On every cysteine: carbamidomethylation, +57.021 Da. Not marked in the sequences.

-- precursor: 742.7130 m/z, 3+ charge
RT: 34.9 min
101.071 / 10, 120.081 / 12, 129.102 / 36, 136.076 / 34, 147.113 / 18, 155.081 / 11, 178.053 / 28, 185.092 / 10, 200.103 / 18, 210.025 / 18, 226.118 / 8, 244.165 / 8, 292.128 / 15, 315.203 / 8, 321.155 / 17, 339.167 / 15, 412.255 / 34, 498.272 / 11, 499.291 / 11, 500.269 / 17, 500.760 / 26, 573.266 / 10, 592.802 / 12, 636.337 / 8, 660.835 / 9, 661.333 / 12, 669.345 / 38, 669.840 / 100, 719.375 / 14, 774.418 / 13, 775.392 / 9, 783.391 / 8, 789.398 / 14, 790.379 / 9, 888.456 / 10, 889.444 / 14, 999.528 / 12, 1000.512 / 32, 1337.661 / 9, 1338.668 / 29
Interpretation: AQQGLYQVPGPSPQ[Deamidated]FQSPPAK
Confidence: 75%
Other contenders: AQQGLYQVPGPSPQFQ[Deamidated]SPPAK - 25%
Protein: Breast cancer anti-estrogen resistance protein 1 (BCAR1, P56945); Organism: Homo sapiens; Neutral mass: 2225.117 Da
Annotated peaks (top candidate):
- y1, 147.113
- y3, 315.203
- y4, 412.255
- y5, 499.291
- y7, 774.418
- y9, 1000.512
- y9++, 500.760
- y11++, 592.802
- y13, 1338.668
- y13++, 669.840
- y14++, 719.375
- y15++, 783.391
- b2, 200.103
- b5, 498.272
- b6, 661.333
- b7, 789.398
- b8, 888.456
- y1-H2O, 129.102
- y13-H2O++, 660.835
- internal-PG, 155.081
- internal-PS, 185.092
- internal-YQ, 292.128
- internal-PGPS, 339.167
- immonium Q, 101.071
- immonium F, 120.081
- immonium Y, 136.076

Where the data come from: Source species: Homo sapiens. Experimental condition: strain: HUVEC; material: endothelial cell lysate immunoprecipitate; treatment: untreated; time: 0 min; method: nanoLC-MS/MS Q Exactive, label-free DDA. Enzyme used for proteolysis: trypsin. Ions fragmented via HCD.